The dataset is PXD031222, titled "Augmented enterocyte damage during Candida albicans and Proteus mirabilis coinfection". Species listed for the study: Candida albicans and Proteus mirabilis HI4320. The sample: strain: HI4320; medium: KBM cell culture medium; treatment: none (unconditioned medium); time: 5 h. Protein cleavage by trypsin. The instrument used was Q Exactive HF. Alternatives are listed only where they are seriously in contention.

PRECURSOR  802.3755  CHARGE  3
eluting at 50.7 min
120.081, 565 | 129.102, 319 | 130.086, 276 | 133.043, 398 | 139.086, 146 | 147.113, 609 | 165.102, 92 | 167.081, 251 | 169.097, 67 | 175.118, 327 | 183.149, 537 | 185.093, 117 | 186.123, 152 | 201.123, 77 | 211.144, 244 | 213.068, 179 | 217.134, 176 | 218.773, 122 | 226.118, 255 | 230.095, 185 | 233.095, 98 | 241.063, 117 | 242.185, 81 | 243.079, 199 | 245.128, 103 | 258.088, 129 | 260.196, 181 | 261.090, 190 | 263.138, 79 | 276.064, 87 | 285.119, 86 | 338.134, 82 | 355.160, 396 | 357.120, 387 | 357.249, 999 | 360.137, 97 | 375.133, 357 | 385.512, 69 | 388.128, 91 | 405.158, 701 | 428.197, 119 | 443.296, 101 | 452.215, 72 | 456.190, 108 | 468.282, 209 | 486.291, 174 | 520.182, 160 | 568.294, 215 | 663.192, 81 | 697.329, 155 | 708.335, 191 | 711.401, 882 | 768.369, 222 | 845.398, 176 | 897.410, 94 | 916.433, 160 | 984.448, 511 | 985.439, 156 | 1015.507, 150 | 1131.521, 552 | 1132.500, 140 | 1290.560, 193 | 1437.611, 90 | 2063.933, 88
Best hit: C[+57.0215]PFC[+57.0215]DVAHGRPNAPDPQEPIK
Match confidence: high
Modified residues: carbamidomethylation on C1 and carbamidomethylation on C4
Calculated mass: 2404.1052 Da
Bond coverage: 7 of 20
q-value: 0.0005
From protein: Lipoyl synthase (lipA, B4EV01)
Residues: 98-118
Organism: Proteus mirabilis
Stretches of unproven order: C1-P2, C4-D15, P16-Q17
Fragment ions: 357.25 -> y3; 711.40 -> y6; 405.16 -> b3; 147.11 -> y1; 120.08 -> F immonium; 133.04 -> a1; 355.16 -> int. PQE; 375.13 -> int. C[+57.0215]DV; 129.10 -> y1-H2O; 130.09 -> y1-NH3; 468.28 -> y4-H2O; 230.10 -> a2; 260.20 -> y2; 486.29 -> y4; 520.18 -> int. PFC[+57.0215]D; 258.09 -> b2; 242.19 -> y2-H2O; 452.22 -> int. PQEP